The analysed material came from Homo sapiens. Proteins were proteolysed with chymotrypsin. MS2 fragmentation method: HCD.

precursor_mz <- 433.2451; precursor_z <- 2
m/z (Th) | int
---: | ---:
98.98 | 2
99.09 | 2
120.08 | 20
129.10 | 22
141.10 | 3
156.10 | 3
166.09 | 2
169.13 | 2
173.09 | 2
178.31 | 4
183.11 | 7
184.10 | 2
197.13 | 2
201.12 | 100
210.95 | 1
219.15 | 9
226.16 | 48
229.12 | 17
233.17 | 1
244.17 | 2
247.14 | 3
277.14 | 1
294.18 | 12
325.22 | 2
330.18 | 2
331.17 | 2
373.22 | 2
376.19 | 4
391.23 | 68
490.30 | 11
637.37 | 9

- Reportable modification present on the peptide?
  Negative.

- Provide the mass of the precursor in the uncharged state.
  864.476 Da [(m/z − 1.00728) × 2].

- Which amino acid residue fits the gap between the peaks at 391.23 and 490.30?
  The gap comes to 99.07. The residue that fits is valine (V), residue mass 99.07.

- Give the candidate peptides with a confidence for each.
  DLFVPKF 0.99

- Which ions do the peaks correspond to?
  120.08 -> immonium F, 166.09 -> y1+, 169.13 -> internal VP-CO, 197.13 -> internal VP, 201.12 -> a2+, 219.15 -> internal FV-CO, 226.16 -> internal PK, 229.12 -> b2+, 247.14 -> internal FV, 294.18 -> y2+, 325.22 -> internal VPK, 373.22 -> y3-H2O+, 376.19 -> b3+, 391.23 -> y3+, 490.30 -> y4+, 637.37 -> y5+

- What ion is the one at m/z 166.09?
  The identity of the m/z 166.09 peak is y1+: the last residue (F), charge 1+.

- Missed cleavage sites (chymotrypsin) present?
  It contains 2, located after L2 and F3.

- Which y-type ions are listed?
  y1, y2, y3, y4 and y5.

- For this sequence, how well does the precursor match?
  Theory gives m/z 433.2445; the error is then +1.3 ppm.